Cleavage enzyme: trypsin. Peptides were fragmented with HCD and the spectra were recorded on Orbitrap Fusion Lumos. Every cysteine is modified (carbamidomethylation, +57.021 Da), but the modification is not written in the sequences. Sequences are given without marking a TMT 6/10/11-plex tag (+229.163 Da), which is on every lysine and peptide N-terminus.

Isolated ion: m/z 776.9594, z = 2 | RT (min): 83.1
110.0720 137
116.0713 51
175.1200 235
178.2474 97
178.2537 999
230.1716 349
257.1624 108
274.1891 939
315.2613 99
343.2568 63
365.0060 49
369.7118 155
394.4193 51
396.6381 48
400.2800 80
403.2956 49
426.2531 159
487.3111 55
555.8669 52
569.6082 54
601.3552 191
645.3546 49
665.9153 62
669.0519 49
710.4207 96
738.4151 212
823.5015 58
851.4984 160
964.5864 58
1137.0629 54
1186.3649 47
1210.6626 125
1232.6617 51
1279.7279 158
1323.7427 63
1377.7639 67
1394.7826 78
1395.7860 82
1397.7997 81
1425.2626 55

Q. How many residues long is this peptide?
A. The peptide has 12 residues.

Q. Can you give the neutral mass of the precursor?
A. Computed: 1551.904 Da. Method: (m/z − 1.00728) × 2.

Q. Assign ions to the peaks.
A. [(175.1200, "y1 +R"), (274.1891, "y2 +V"), (1210.6626, "y11"), (343.2568, "b1 +I"), (400.2800, "b2 +G"), (487.3111, "b3 +S"), (601.3552, "b4 +N"), (738.4151, "b5 +H"), (851.4984, "b6 +L"), (426.2531, "b6(2+)"), (964.5864, "b7 +I"), (1279.7279, "b10 +SID"), (257.1624, "y2-NH3"), (315.2613, "a1"), (710.4207, "a5"), (823.5015, "a6"), (110.0720, "immonium H"), (230.1716, "tag ion")]

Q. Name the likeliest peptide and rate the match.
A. IGSNHLISIDVR, 99%

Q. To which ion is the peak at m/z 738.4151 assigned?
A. Identity of m/z 738.4151: b5 - the first 5 residues (IGSNH), charge 1+.

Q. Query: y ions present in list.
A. y1, y2 and y11.